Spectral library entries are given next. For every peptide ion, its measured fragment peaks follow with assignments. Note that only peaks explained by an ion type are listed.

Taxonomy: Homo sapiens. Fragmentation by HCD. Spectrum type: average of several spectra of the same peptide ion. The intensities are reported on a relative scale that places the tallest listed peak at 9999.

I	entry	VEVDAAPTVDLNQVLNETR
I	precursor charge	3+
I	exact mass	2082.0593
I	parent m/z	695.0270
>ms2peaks
101.07|662 immonium Q
171.11|634 internal PT-CO
175.12|2166 y1
181.10|637 internal PT-H2O
199.11|844 internal PT
201.12|4706 a2
215.10|785 internal VD
228.13|604 internal LN
229.12|6572 b2
243.11|620 internal NQ
258.11|1317 internal DAA
276.17|2602 y2
286.14|1605 internal VDA
357.18|1328 internal LNE
405.21|829 y3
413.20|4384 internal PTVD
415.18|951 internal EVDA
514.25|769 b5
519.25|3907 y4
526.29|1000 internal PTVDL
585.29|2435 b6
632.34|9999 y5
731.41|5379 y6
741.39|1221 y13-NH3++
749.90|1215 y13++
859.47|2633 y7
956.48|930 y8-NH3
973.51|3732 y8
1086.59|971 y9
1201.62|1633 y10
Assignment confidence: near certain

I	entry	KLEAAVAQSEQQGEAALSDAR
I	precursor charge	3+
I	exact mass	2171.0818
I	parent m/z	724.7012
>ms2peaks
101.07|2580 immonium Q
102.05|1216 immonium E
175.12|1699 y1
200.10|1538 internal AQ
201.12|1755 internal LS
216.10|834 y4-NH3++
217.08|1351 internal SE
240.10|2052 internal EQ-H2O
246.16|8808 y2
257.12|1224 internal QQ
258.11|1285 internal EQ
345.14|1138 internal QSE
361.18|1103 y3
371.23|978 b3
442.27|792 b4
448.22|4030 y4
513.30|2228 b5
561.30|4314 y5
564.28|910 y11-H2O++
612.37|5947 b6
632.34|5390 y6
683.41|2693 b7
703.37|6860 y7
811.47|2566 b8
832.42|2190 y8
889.44|9999 y9
898.50|972 b9
1000.47|1185 y10-NH3
1017.50|2990 y10
1027.54|1598 b10
1145.55|1180 y11
1155.60|953 b11
Assignment confidence: near certain